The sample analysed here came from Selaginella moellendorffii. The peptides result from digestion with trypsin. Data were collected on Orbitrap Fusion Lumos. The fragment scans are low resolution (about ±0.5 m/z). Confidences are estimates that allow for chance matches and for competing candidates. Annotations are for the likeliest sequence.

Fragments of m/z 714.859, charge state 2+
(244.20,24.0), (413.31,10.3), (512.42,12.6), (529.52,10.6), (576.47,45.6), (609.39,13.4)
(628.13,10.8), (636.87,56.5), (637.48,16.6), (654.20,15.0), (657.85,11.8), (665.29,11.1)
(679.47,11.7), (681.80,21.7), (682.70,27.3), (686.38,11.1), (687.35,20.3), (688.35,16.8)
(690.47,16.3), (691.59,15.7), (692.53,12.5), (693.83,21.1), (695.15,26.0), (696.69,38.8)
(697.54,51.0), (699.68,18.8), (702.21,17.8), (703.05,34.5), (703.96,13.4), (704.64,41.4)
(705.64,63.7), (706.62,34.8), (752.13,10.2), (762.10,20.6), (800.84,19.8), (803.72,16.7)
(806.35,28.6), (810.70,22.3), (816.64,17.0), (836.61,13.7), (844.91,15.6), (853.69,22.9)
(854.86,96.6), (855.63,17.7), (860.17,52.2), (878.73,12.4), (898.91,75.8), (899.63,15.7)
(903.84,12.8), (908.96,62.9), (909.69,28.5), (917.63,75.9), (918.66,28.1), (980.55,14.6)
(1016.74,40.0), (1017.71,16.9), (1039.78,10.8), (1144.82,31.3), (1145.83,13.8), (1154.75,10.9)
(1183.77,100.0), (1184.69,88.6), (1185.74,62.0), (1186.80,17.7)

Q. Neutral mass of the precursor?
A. Computed: 1427.703 Da. Method: (m/z − 1.00728) × 2.

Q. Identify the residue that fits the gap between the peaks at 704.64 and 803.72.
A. Observed 99.08, residue mass 99.07, matched to valine (V).

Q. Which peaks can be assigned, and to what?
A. 576.47 [y_5], 704.64 [y_6], 803.72 [y_7], 917.63 [y_8], 1016.74 [y_9], 1144.82 [y_11], 636.87 [y_12^2+], 413.31 [b_5], 512.42 [b_6], 853.69 [b_9], 1039.78 [b_11], 1154.75 [b_12], 899.63 [y_8-18], 836.61 [b_9-17], 918.66 [y_8 isotope], 1017.71 [y_9 isotope], 1145.83 [y_11 isotope]

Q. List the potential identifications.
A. GVQGAVNVQGEDQK (0.99)